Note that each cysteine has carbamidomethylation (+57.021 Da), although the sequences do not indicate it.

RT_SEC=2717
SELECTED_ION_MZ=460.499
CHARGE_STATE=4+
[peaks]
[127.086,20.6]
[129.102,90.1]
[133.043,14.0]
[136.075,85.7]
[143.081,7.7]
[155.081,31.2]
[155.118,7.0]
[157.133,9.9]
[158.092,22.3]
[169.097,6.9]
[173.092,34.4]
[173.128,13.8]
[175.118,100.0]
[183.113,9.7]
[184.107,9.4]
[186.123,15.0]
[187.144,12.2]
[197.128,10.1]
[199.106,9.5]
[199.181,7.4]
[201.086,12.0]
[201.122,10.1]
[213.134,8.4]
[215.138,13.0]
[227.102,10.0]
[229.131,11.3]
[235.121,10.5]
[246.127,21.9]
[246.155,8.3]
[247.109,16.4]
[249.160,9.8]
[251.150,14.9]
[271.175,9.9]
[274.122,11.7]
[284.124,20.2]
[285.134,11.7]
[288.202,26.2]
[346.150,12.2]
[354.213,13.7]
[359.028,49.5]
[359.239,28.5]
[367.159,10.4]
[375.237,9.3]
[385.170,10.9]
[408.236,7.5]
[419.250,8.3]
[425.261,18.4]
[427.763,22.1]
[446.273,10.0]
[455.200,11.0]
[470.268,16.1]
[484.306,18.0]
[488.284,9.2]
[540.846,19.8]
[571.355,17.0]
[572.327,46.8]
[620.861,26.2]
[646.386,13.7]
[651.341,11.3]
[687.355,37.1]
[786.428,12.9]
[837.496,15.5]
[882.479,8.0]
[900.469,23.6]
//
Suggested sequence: AELKPGETLNVN[Deamidated]FHLR
Certainty: 0.99
PTMs: deamidation on N12
Chemical formula: C82H131N23O25
Monoisotopic mass: 1837.9686 Da
Bond coverage: 8 of 15
Protein: Complement C3 (C3, A0A6I9IV73)
Residues: 464-479
Species: Vicugna pacos
Peak annotations: 175.118 = y1 | 288.202 = y2 | 425.261 = y3 | 213.134 = y3^2+ | 572.327 = y4 | 687.355 = y5 | 786.428 = y6 | 900.469 = y7 | 201.086 = b2 | 158.092 = y1-NH3 | 271.175 = y2-NH3 | 408.236 = y3-NH3 | 173.092 = a2 | 284.124 = int. PGE | 385.170 = int. PGET

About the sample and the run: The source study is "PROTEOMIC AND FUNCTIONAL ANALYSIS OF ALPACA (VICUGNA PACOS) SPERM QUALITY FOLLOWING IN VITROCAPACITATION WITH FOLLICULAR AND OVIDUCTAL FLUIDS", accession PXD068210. The origin of the sample is Vicugna pacos. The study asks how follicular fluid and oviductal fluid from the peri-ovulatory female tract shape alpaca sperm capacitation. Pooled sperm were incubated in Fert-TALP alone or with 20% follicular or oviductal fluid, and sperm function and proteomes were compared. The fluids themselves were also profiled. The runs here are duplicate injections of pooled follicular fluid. Fluids centrifuged and filtered; 20 µg protein run into 10% SDS-PAGE, Coomassie stained, lane excised, reduced, alkylated, trypsin in-gel digested, Zip-Tip C18 desalted; nanoLC (EASY-nLC 1000) on Q Exactive, data-dependent MS/MS. The proteins were cleaved with trypsin. The peptide ions were fragmented by HCD; the mass spectrometer was Q Exactive.